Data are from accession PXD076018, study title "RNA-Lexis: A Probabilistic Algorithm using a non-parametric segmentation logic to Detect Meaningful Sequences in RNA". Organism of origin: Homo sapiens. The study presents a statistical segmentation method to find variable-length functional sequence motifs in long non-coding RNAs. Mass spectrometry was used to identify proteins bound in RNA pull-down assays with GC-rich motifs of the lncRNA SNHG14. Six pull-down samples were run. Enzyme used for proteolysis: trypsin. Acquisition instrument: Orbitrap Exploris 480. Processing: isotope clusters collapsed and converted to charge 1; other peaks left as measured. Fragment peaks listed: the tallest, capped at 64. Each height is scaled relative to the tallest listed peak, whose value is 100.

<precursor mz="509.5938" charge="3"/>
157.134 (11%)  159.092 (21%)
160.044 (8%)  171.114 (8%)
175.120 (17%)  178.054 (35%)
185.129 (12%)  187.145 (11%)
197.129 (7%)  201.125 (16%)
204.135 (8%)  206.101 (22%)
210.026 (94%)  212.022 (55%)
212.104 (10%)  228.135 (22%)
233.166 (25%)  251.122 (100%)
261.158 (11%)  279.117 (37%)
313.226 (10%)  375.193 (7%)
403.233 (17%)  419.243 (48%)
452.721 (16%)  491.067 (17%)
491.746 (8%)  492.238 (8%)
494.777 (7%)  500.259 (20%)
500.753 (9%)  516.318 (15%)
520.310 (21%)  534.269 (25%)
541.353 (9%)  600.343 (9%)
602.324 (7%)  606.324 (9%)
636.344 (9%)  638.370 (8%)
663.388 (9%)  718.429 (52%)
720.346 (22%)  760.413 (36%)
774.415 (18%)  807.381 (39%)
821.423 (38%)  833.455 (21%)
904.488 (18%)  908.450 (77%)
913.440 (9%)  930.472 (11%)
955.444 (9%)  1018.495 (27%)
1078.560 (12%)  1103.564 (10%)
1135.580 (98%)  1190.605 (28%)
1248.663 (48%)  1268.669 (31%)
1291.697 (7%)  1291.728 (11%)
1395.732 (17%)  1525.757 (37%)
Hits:
* MFIGGLSWDTSK[Carbamidomethyl]K (about even, 40%)
* MFIGGLSWDTSKK[Carbamidomethyl] (less likely, 30%)
Positional isomers that this scan does not fully resolve.
Precursor neutral mass: 1525.760 Da
Annotated peaks under the best match:
immonium W	159.09
int(IGG)	228.14
a2	251.12
b2	279.12
y4	520.31
y6	821.42
y7	908.45
y9	1078.56
y10	1135.58
y11	1248.66
y12	1395.73